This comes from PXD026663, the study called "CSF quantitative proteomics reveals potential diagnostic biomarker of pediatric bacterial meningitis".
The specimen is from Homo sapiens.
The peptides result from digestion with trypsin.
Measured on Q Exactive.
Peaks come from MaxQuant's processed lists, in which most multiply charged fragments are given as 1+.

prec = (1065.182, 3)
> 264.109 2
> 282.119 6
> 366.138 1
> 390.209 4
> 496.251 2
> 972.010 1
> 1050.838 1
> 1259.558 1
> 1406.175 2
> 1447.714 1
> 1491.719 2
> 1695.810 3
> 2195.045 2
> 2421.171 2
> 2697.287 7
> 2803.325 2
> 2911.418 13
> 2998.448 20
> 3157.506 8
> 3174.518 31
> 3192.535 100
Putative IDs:
1) (+57.02)-HSTIFENLANKADRDQYELLC(+57.02)LDNTR (0.25)
2) H(+57.02)STIFENLANKADRDQYELLC(+57.02)LDNTR (0.15)
Same sequence; the site is what is uncertain.
Measured neutral mass: 3192.524 Da
Peak assignments for the leading candidate:
y3: 390.209
y13: 1695.810
y18: 2195.045
b2: 282.119
b4: 496.251
y24-H2O++: 1447.714
y25-NH3++: 1491.719
b2-H2O: 264.109